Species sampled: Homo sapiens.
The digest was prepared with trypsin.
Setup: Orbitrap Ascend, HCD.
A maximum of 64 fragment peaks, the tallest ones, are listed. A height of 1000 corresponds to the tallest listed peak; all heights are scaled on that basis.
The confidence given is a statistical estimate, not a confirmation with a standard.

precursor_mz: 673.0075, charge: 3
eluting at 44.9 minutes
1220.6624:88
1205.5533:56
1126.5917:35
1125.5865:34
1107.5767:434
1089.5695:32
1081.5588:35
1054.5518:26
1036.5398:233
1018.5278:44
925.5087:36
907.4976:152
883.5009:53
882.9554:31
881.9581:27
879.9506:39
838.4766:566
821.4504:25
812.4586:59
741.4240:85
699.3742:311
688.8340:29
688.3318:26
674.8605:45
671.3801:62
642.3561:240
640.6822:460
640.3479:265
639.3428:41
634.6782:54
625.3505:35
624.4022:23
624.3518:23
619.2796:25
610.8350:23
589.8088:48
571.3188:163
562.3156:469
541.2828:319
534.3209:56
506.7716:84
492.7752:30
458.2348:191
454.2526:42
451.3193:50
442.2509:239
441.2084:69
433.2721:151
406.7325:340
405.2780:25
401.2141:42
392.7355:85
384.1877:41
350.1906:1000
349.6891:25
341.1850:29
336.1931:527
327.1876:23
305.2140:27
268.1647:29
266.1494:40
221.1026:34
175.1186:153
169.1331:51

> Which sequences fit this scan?
(tmtpro)-QEHLAES(ph)PVALGPER
Certainty: high
Competing matches: none

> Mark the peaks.
b3^2 (350.1906), y8 (838.4766), b2 (562.3156), precursor-H3PO4^3 M+1 (640.6822), y11-H3PO4 (1107.5767), b4^2 (406.7325), b7-H3PO4^2 (541.2828), b3 (699.3742), precursor-H3PO4^3 (640.3479), y6 (642.3561), b5^2 (442.2509), y10-H3PO4 (1036.5398), y4 (458.2348), y5 (571.3188), y1 (175.1186), y9-H3PO4 (907.4976), b1 (433.2721), y12-H3PO4 (1220.6624), y7 (741.4240), b6^2 (506.7716), y4-NH3 (441.2084), a3 (671.3801), b4 (812.4586), a2 (534.3209), y11 (1205.5533), b5 (883.5009), b8-H3PO4^2 (589.8088), b10-H3PO4^2 (674.8605), y3 (401.2141), y9-H3PO4^2 (454.2526), b9-H3PO4^2 (639.3428), y3-NH3 (384.1877), b7-H3PO4 (1081.5588), b3-H2O^2 (341.1850), int PVA (268.1647), b9^2 M+1 (688.8340), cleaved tag (305.2140), b9^2 (688.3318), a1 (405.2780), y8-NH3 (821.4504), y12-H3PO4^2 (610.8350), y6-H2O (624.3518)